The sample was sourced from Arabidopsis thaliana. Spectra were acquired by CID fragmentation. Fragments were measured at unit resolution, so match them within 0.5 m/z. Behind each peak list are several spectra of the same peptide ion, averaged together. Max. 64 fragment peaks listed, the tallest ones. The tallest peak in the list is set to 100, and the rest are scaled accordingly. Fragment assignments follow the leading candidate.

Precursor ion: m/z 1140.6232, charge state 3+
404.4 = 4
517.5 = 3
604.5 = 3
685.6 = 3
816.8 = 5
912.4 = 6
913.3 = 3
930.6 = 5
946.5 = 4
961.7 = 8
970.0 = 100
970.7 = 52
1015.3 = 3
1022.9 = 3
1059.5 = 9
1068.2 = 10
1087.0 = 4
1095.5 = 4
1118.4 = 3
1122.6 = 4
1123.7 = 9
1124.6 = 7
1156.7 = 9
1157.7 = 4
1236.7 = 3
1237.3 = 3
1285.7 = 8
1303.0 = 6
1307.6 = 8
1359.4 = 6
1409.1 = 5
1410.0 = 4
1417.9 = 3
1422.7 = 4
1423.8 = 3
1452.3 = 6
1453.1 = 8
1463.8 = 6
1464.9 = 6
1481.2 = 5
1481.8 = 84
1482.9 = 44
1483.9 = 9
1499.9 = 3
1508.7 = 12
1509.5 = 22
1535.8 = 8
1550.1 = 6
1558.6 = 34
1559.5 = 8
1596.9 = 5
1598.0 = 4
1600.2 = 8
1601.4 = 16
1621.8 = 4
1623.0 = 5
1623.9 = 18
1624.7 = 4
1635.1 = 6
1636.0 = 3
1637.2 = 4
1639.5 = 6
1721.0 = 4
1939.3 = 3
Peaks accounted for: 517.5 (b2) | 930.6 (b6) | 946.5 (y8) | 970.0 (b12^2) | 1015.3 (y15^2) | 1059.5 (y9) | 1068.2 (b14^2) | 1123.7 (b15-H2O^2) | 1156.7 (y10) | 1157.7 (y10 13C) | 1236.7 (y19-H2O^2) | 1285.7 (y11) | 1359.4 (y21^2) | 1452.3 (y23^2) | 1463.8 (y13-H2O) | 1464.9 (y13-H2O 13C) | 1481.8 (y13) | 1482.9 (y13 13C) | 1499.9 (y24-H2O^2) | 1508.7 (y24^2) | 1596.9 (y14) | 1598.0 (y14 13C) | 1623.9 (b24^2)
Call: (itraq8)-VLSVLNEATC(cam)K(itraq8)DPVEPLTLEEIADR, almost certain
Mods: an iTRAQ 8-plex tag on the N-terminus, carbamidomethylation on C10 and an iTRAQ 8-plex tag on K11; Cleavages seen: 12 of 24; Organism: Arabidopsis thaliana; Order taken from the database: S3-V4, L5-N6, E7-C10, P13-V14, T18-D24